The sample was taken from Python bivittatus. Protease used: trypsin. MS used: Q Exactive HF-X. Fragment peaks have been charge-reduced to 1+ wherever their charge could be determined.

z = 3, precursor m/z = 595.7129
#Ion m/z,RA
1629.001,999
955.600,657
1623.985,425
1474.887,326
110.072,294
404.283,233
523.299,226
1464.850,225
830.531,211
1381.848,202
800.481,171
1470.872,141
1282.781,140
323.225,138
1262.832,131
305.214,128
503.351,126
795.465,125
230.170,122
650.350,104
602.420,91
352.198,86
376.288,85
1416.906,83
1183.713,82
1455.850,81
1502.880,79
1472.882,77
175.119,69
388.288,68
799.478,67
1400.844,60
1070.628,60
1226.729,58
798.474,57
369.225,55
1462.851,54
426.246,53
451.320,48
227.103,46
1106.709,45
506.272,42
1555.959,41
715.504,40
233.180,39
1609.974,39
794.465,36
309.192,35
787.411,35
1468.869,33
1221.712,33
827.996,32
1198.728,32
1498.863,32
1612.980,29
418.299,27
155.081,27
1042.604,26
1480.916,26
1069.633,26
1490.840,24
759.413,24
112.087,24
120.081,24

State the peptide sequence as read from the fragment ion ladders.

Precursor m/z = 595.7129, charge = 3+, neutral mass = 1784.117 Da.

For the y series, read from the C-terminus and start from water plus a proton (19.018):
y1 175.119: +156.101 = R
y3 369.225: +194.106 = a mass that would fit P + P
y4 426.246: +57.021 = G
y5 523.299: +97.053 = P
y6 955.600: +432.301 = K(+304.21)
y7 1070.628: +115.028 = D
y8 1183.713: +113.085 = L/I
y9 1282.781: +99.068 = V
y10 1381.848: +99.067 = V
Remainder from the last y ion to MH+: 403.28 = V with the terminal +304.21

The b ladder begins at 1.007 (a proton) and is read from the N-terminus:
b1 404.283: +403.276 = V with the terminal +304.21
b2 503.351: +99.068 = V
b3 602.420: +99.069 = V
b4 715.504: +113.084 = L/I
b5 830.531: +115.027 = D
b6 1262.832: +432.301 = K(+304.21)
b8 1416.906: +154.074 = possibly G + P
From the last b ion to the whole peptide (MH+ - H2O): 350.21 = a gap that this step does not resolve

From these steps alone: (tmtpro)-VVVLDK(tmtpro)PG[194.106 Da]R. Read L as L or I.

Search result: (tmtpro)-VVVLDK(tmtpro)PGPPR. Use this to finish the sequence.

194.106: PP, 194.106 by calculation
Total: 1784.117 Da calculated, 1784.117 Da from the precursor.

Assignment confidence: near certain
Ion assignments: 112.087 (R-17 immonium), 175.119 (y1), 305.214 (whole tag), 352.198 (y3-17), 369.225 (y3), 376.288 (a1), 404.283 (b1), 426.246 (y4), 503.351 (b2), 506.272 (y5-17), 523.299 (y5), 602.420 (b3), 715.504 (b4), 830.531 (b5), 955.600 (y6), 1070.628 (y7), 1183.713 (y8), 1262.832 (b6), 1282.781 (y9), 1381.848 (y10), 1416.906 (b8)